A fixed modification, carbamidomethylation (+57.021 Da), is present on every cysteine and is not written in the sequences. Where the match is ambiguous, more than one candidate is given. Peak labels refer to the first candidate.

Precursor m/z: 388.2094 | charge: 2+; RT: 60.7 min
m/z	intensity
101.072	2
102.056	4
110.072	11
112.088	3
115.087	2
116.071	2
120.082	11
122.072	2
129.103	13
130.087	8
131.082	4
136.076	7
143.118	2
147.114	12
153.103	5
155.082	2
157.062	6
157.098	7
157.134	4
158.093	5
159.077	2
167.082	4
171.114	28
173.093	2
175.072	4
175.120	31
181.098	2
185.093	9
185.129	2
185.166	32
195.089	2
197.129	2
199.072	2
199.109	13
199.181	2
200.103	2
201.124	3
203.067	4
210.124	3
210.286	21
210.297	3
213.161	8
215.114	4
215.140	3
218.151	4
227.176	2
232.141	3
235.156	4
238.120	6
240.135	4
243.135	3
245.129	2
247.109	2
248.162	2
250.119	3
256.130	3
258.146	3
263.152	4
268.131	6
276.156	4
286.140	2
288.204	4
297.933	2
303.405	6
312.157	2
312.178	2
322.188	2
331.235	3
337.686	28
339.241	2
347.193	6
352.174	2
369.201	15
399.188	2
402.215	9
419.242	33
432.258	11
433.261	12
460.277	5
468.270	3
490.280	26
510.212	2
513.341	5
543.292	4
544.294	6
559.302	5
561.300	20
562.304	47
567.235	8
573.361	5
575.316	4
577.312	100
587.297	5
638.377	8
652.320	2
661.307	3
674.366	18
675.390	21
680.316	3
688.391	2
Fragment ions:
| m/z | ion |
|---|---|
| 175.120 | y1 +R |
| 322.188 | y2 +F |
| 419.242 | y3 +P |
| 490.280 | y4 +A |
| 577.312 | y5 +S |
| 674.366 | y6 +P |
| 337.686 | y6++ |
| 199.109 | b2 +TP |
| 286.140 | b3 +S |
| 158.093 | y1-NH3 |
| 402.215 | y3-NH3 |
| 559.302 | y5-H2O |
| 181.098 | b2-H2O |
| 268.131 | b3-H2O |
| 171.114 | a2 |
| 258.146 | a3 |
| 131.082 | int. SA-CO |
| 157.098 | int. PS-CO |
| 159.077 | int. SA |
| 167.082 | int. PS-H2O |
| 185.093 | int. PS |
| 238.120 | int. PSA-H2O |
| 245.129 | int. PF |
| 256.130 | int. PSA |
| 112.088 | Imm-R-NH3 |
| 120.082 | Imm-F |
Match: TPSAPFR (confident)
Chemical formula: C35H54N10O10; Intensity explained: 45%; Backbone bonds with an ion: 6 of 6; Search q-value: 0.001; Order not fixed by the main ion series: none

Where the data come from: The sample under study is from Drosophila melanogaster. Proteins were subjected to digestion with trypsin. Peptide fragmentation: HCD.